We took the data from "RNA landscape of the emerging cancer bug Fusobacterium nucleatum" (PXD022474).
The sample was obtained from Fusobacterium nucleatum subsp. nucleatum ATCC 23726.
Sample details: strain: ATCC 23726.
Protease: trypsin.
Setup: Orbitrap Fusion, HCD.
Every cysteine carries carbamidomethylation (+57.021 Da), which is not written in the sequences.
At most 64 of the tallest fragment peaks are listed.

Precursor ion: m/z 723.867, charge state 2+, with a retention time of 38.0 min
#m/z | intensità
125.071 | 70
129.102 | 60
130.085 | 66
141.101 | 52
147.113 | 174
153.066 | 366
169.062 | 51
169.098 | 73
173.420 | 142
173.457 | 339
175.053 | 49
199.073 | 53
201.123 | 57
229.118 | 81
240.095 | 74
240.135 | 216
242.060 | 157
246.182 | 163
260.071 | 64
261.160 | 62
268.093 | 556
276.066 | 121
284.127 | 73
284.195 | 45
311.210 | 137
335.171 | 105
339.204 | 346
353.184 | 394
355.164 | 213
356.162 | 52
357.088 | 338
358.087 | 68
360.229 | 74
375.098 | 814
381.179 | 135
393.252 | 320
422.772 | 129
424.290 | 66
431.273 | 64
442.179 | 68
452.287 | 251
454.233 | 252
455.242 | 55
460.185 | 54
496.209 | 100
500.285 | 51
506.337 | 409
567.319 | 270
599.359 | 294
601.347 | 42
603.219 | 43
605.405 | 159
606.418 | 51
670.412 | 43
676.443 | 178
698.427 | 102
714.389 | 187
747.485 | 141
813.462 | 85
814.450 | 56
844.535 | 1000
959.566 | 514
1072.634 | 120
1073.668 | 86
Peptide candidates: {"(ac)-CGDIDPAAVLFVK": "85%"}
PTMs: acetylation on the N-terminus
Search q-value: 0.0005
Organism: Fusobacterium nucleatum
Neutral mass: 1445.719 Da
Residues whose order the peaks leave open: C1-G2
Fragment assignments: y1 147.113, y2 246.182, y3 393.252, y4 506.337, y5 605.405, y6 676.443, y7 747.485, y8 844.535, y8(2+) 422.772, y9 959.566, y10 1072.634, b2 260.071, b3 375.098, b5 603.219, y1-H2O 129.102, y1-NH3 130.085, b2-H2O 242.060, b3-H2O 357.088, a1 175.053, PA-CO internal 141.101, PA internal 169.098, DI-CO internal 201.123, DI internal 229.118, PAA internal 240.135, LF internal 261.160, DPA internal 284.127, PAAV internal 339.204, DPAA internal 355.164, VLF internal 360.229, PAAVL internal 452.287, PAAVLF internal 599.359